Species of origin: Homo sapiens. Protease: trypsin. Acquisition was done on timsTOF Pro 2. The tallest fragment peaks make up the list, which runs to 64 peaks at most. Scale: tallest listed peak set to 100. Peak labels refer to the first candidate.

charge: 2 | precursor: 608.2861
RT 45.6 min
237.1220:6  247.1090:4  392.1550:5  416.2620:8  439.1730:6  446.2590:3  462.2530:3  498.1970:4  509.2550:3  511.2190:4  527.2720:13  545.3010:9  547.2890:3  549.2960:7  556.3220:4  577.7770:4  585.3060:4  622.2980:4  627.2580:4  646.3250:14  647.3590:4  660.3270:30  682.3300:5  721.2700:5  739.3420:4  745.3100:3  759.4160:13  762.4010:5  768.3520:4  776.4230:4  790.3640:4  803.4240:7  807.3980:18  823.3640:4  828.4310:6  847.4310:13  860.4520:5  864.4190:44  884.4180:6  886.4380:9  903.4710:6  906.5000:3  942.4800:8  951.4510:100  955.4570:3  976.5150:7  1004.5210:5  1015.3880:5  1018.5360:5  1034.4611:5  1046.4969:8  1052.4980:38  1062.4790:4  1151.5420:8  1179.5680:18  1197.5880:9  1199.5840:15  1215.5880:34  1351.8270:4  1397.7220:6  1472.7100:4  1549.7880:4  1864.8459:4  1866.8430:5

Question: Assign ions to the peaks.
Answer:
951.4510: y8
864.4190: y7
1052.4980: y9
660.3270: y5
807.3980: y6
545.3010: y4
416.2620: y3
237.1220: a2
247.1090: b2-H2O
790.3640: y6-NH3

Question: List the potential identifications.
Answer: YTSGFDELQR
Reliability: 99%